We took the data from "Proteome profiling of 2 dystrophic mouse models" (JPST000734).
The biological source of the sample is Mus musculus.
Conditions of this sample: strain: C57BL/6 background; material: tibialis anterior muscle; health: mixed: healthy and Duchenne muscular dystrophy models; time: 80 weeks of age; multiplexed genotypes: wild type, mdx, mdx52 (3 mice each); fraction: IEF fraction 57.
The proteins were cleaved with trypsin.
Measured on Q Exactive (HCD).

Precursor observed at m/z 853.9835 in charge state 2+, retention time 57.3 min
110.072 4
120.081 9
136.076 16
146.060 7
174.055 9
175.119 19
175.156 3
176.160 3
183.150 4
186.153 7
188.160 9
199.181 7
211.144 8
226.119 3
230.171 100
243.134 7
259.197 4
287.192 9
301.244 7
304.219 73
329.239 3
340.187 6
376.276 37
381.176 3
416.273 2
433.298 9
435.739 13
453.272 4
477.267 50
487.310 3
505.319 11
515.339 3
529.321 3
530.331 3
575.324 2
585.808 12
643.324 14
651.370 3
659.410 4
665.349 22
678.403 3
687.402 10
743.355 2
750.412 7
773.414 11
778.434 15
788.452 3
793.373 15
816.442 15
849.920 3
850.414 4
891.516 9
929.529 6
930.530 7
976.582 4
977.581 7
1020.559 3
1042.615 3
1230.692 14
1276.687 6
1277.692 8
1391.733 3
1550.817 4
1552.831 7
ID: [TMT6plex]-GW[Trp->Kynurenin]PLELIC[Carbamidomethyl]EK[TMT6plex]
Conf.: uncertain, 45%
Alternatives: [TMT6plex]-GW[Trp->Kynurenin]PLELLC[Carbamidomethyl]EK[TMT6plex] - uncertain, 45%
I/L variants: identical fragment masses.
Observed mass: 1705.952 Da
Labelled peaks, assuming the first:
110.072 4 none
120.081 9 none
136.076 16 none
146.060 7 none
174.055 9 none
175.119 19 none
175.156 3 none
176.160 3 none
183.150 4 none
186.153 7 none
188.160 9 none
199.181 7 none
211.144 8 none
226.119 3 none
230.171 100 tag ion
243.134 7 none
259.197 4 a1
287.192 9 b1
301.244 7 none
304.219 73 none
329.239 3 none
340.187 6 int. PLE
376.276 37 y1
381.176 3 none
416.273 2 none
433.298 9 none
435.739 13 none
453.272 4 int. PLEL
477.267 50 b2
487.310 3 y2-H2O
505.319 11 y2
515.339 3 none
529.321 3 none
530.331 3 none
575.324 2 none
585.808 12 none
643.324 14 none
651.370 3 none
659.410 4 a4
665.349 22 y3
678.403 3 none
687.402 10 b4
743.355 2 none
750.412 7 none
773.414 11 none
778.434 15 y4
788.452 3 a5
793.373 15 none
816.442 15 b5
849.920 3 none
850.414 4 none
891.516 9 y5
929.529 6 b6
930.530 7 b6 isotope
976.582 4 none
977.581 7 none
1020.559 3 y6
1042.615 3 b7
1230.692 14 y8
1276.687 6 none
1277.692 8 none
1391.733 3 none
1550.817 4 none
1552.831 7 none